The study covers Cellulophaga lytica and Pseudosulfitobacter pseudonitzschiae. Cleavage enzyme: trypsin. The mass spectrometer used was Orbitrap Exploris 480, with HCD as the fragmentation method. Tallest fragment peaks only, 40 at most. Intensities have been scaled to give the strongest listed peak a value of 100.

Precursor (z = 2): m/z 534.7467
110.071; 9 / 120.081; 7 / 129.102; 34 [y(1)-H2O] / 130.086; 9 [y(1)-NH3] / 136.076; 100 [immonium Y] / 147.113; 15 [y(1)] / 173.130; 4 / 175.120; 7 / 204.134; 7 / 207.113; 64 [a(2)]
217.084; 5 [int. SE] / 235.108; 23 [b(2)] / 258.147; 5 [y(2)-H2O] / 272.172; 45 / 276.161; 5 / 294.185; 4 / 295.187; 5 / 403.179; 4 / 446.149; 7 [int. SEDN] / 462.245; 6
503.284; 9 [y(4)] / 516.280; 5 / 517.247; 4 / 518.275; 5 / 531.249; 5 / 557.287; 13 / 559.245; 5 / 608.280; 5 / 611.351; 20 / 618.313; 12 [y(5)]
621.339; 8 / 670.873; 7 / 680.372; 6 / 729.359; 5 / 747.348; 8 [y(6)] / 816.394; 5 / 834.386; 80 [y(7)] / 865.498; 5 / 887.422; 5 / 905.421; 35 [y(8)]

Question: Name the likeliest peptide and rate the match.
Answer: YASEDNIEK
Chance of being right: 99%
Competing matches: none found

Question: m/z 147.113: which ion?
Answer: The peak at m/z 147.113 comes from y(1), that is, the last residue (K), charge 1+.

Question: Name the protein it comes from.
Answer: Cytochrome c oxidase accessory protein CcoG (Celly_2053, F0REA0, Cellulophaga lytica), residues 318 to 326.